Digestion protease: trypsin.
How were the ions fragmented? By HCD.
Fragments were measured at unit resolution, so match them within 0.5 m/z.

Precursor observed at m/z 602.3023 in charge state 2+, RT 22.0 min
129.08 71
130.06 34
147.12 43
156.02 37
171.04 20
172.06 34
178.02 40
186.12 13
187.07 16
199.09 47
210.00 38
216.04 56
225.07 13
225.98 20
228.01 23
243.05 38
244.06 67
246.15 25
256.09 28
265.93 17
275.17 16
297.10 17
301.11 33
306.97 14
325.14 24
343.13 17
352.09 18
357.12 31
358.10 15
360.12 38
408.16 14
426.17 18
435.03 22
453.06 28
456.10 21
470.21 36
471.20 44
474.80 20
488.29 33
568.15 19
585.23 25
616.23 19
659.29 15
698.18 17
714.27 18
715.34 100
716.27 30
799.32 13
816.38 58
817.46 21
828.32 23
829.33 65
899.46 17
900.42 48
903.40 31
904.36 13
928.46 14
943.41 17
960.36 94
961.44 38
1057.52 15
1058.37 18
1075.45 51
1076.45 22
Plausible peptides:
1. AD[+57.0215]GSTINQNVK [tentative]
2. [+57.0215]-ADGSTINQNVK [tentative]
Positional isomers that this scan does not fully resolve.
Measured neutral mass: 1202.590 Da
Interpreted peaks (top candidate): y1-H2O at 129.08, y1 at 147.12, a2 at 216.04, b2-H2O at 225.98, y2-H2O at 228.01, b2 at 244.06, y2 at 246.15, b3 at 301.11, y3-NH3 at 343.13, y3 at 360.12, y4-H2O at 470.21, y4-NH3 or b5-H2O at 471.20, y4 at 488.29, y6 at 715.34, y7-NH3 at 799.32, y7 at 816.38, y7 13C at 817.46, y8 at 903.40, y8 13C at 904.36, y9-NH3 at 943.41, y9 at 960.36, y9 13C at 961.44, b10 at 1057.52